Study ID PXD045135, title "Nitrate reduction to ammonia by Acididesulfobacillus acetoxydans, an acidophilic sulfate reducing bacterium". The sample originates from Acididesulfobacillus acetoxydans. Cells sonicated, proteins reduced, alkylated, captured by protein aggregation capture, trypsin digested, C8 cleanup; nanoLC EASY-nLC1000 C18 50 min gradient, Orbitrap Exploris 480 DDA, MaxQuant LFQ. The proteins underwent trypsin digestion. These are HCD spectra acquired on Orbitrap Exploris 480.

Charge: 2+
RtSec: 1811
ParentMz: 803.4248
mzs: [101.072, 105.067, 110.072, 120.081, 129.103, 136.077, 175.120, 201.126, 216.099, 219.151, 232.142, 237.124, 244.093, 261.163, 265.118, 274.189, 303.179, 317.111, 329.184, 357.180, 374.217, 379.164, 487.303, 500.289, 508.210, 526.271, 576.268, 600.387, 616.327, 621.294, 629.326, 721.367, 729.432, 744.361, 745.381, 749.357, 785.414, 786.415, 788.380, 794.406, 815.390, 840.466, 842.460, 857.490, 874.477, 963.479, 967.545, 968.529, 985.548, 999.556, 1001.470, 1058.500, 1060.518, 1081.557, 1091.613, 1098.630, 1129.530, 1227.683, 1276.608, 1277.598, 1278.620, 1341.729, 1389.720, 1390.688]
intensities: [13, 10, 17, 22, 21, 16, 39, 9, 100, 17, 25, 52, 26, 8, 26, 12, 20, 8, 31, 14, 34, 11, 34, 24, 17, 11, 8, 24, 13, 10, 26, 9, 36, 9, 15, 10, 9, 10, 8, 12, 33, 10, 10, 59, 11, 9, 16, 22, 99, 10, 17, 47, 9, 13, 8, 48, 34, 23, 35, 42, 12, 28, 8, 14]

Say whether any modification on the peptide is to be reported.
No modifications to list.

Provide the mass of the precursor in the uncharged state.
1604.835 Da, which is the difference m/z − 1.00728 multiplied by 2.

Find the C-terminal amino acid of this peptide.
Arginine (R).

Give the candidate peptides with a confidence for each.
TYNELQQEILAAGR
P(correct): 99%

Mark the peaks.
216.099 = internal NE-CO | 985.548 = y9 | 857.490 = y8 | 237.124 = a2 | 1098.630 = y10 | 175.120 = y1 | 729.432 = y7 | 487.303 = y5 | 374.217 = y4 | 1341.729 = y12 | 265.118 = b2 | 244.093 = internal NE | 232.142 = y2 | 600.387 = y6 | 1227.683 = y11 | 968.529 = y9-NH3 | 303.179 = y3 | 508.210 = b4 | 136.077 = immonium Y | 967.545 = y9-H2O | 357.180 = internal NEL | 101.072 = immonium Q | 794.406 = parent-H2O^2 | 379.164 = b3 | 621.294 = b5 | 840.466 = y8-NH3 | 749.357 = b6

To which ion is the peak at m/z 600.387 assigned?
For m/z 600.387, the assignment is y6: the last 6 residues (ILAAGR), charge 1+.

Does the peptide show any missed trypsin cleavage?
None.

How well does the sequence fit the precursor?
Using the theoretical m/z of 803.4152, one obtains an error of +12.0 ppm.